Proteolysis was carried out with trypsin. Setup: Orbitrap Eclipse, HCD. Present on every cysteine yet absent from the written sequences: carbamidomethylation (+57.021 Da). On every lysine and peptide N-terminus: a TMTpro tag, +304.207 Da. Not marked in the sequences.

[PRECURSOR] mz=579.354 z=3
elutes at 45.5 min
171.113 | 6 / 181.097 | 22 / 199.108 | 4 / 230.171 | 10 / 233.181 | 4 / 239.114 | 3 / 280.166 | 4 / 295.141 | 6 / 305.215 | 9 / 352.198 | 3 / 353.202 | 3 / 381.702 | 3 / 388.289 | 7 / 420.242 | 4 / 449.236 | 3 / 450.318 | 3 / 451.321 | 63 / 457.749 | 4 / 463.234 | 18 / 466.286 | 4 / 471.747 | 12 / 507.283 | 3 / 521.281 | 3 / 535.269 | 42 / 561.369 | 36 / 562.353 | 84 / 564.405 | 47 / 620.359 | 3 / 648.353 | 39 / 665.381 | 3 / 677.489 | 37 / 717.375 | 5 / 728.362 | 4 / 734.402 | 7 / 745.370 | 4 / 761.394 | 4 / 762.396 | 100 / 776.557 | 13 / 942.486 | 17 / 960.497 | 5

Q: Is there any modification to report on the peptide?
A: The answer is no.

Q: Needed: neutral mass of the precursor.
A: First m/z − 1.00728, then × 3: 1735.040 Da.

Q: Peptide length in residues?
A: 10 residues.

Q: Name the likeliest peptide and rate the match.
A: DDINPTVLIK
Match probability: 99%

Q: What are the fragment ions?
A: 171.113 [PT-CO internal], 181.097 [PT-H2O internal], 199.108 [PT internal], 305.215 [intact tag], 420.242 [b1], 451.321 [y1], 535.269 [b2], 564.405 [y2], 620.359 [a3], 648.353 [b3], 677.489 [y3], 734.402 [a4], 745.370 [b4-NH3], 762.396 [b4], 776.557 [y4], 942.486 [b6-H2O], 960.497 [b6]

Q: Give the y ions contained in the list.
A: y1, y2, y3 and y4.